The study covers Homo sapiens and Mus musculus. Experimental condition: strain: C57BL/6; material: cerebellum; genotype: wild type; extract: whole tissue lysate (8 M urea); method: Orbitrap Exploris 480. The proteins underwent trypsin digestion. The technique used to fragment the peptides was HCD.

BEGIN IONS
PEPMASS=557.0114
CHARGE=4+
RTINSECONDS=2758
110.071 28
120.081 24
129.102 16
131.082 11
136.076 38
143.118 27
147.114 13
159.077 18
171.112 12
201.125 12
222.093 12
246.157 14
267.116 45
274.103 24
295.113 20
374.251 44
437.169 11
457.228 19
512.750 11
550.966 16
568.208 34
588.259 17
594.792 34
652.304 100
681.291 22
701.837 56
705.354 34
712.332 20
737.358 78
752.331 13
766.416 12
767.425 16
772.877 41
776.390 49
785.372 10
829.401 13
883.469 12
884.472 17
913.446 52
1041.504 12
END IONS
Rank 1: MYSADLAAVDFQHASEDARK (confidence 99%)
Mods: none
Formula: C95H145N27O33S
Matched intensity: 84%
Cleavages seen: 13 of 19
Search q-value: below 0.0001
Protein match: Leukocyte elastase inhibitor B (Serpinb1b, Q8VHP7)
Residues: 111-130
Protein's organism: Mus musculus
Neutral mass: 2224.016 Da
Order taken from the database: M1-Y2, S3-D5, S15-D17, A18-R19
Interpreted peaks: 110.071 imm H, 120.081 imm F, 129.102 y1-H2O, 131.082 int(SA-CO), 136.076 imm Y, 143.118 int(AV-CO), 147.114 y1, 159.077 int(SA), 171.112 int(AV), 267.116 a2, 274.103 int(SAD), 295.113 b2, 374.251 y3, 437.169 int(YSAD), 457.228 y8++, 512.750 y9-NH3++, 568.208 b5, 594.792 y10++, 652.304 y11++, 681.291 b6, 701.837 y12++, 705.354 y6, 737.358 y13++, 752.331 b7, 772.877 y14++, 776.390 y7, 913.446 y8, 1041.504 y9